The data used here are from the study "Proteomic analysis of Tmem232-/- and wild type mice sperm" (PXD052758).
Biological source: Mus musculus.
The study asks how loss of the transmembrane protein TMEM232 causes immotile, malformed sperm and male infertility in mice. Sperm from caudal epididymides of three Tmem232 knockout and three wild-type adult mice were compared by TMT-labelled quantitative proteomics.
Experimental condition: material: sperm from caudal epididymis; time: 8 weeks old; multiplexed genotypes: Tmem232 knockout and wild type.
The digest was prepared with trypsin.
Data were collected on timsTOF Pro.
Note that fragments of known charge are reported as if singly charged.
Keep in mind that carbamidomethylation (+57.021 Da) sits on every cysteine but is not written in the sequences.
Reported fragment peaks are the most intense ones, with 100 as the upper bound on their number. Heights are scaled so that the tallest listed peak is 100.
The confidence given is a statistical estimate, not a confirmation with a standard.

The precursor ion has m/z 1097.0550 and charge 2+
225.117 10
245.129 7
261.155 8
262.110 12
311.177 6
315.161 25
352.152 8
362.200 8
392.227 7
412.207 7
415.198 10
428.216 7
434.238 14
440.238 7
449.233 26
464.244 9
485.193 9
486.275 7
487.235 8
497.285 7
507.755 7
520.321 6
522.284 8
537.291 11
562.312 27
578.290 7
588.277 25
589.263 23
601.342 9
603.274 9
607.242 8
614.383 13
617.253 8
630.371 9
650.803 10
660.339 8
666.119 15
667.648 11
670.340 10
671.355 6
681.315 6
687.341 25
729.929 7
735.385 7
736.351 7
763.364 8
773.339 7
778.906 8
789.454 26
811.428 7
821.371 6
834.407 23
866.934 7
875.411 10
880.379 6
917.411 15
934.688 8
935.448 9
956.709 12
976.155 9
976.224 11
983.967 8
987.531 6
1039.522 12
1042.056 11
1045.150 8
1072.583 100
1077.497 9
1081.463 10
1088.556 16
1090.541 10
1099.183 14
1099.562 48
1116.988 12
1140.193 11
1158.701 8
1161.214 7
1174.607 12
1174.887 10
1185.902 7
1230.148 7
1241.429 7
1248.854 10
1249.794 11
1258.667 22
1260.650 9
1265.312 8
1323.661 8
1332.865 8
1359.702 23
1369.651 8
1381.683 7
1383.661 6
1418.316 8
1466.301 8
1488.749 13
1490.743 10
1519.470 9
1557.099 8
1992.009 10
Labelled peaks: [(261.155, "y3 +GGK"), (362.200, "y4 +T"), (449.233, "y5 +S"), (562.312, "y6 +L"), (789.454, "y8 +QV"), (1072.583, "y10 +PW"), (1258.667, "y11 +W"), (1359.702, "y12 +T"), (1488.749, "y13 +E"), (1992.009, "y18"), (315.161, "b3 +NSL"), (834.407, "b8"), (935.448, "b9 +T"), (671.355, "y12-H2O++"), (736.351, "y13-NH3++"), (588.277, "b6-H2O"), (589.263, "b6-NH3"), (687.341, "b7-H2O"), (1088.556, "p-NH3++")]
Candidates:
  NSLFGSVETWPWQVLSTGGK, probability 0.99
Modified residues: none
Formula: C101H149N25O30
Monoisotopic mass: 2192.0902 Da
Precursor error: +2.4 ppm
Explained intensity: 36%
Bond coverage: 11 of 19
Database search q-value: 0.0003
Taxon: Mus musculus
Precursor neutral mass: 2192.095 Da
Order taken from the database: N1-S2, F4-V7, P11-W12, Q13-V14, G18-K20